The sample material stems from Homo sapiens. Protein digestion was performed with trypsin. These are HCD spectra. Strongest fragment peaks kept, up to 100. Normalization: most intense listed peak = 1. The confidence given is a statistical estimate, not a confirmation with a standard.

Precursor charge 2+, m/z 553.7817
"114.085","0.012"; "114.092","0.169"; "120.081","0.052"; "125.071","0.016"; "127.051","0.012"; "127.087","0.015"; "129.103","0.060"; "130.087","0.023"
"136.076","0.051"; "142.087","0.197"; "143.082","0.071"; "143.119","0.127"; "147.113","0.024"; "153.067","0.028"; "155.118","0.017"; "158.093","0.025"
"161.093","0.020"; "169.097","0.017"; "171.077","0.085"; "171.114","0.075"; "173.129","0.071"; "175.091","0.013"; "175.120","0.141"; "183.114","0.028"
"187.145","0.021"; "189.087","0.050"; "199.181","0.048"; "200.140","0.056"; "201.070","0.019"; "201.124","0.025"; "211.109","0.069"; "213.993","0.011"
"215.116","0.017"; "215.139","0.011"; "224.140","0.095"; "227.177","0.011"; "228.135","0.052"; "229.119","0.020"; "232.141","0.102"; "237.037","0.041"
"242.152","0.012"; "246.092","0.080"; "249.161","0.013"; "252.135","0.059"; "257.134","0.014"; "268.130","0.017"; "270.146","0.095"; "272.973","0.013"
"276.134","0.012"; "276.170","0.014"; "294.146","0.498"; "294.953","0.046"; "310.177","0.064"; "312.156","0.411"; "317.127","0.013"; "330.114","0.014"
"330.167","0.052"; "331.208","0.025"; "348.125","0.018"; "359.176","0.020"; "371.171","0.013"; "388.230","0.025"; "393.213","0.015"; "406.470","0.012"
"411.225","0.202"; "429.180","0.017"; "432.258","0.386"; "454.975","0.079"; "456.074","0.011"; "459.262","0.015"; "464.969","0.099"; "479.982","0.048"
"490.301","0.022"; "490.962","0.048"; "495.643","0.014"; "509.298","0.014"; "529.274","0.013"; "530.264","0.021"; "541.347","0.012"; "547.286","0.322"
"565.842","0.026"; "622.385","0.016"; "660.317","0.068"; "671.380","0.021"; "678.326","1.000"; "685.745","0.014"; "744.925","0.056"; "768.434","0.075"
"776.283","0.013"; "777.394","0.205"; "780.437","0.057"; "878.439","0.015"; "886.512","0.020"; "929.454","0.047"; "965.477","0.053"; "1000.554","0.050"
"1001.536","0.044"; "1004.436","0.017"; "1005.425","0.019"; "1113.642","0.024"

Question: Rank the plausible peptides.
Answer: [+42.0106]-VSTVMDTVGR 99%

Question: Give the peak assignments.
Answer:
114.092	a1
142.087	b1
158.093	y1-NH3
161.093	int. ST-CO
171.077	int. ST-H2O
175.120	y1
189.087	int. ST
201.124	a2
211.109	b2-H2O
215.116	y2-NH3
229.119	b2
232.141	y2
312.156	b3-H2O
330.114	int. MDT-H2O
330.167	b3
331.208	y3
348.125	int. MDT
411.225	b4-H2O
432.258	y4
529.274	y5-H2O
530.264	y5-NH3
547.286	y5
660.317	y6-H2O
678.326	y6
777.394	y7
878.439	y8
965.477	y9

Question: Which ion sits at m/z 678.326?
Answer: The annotation at m/z 678.326 is y6, which stands for the last 6 residues (MDTVGR), charge 1+.

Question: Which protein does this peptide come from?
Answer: Complex I assembly factor ACAD9, mitochondrial (ACAD9, Q9H845), residues 460 to 469.

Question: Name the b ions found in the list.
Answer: b1, b2 and b3.

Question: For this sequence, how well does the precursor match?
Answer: Theoretical m/z = 553.7792, thus error = +4.6 ppm.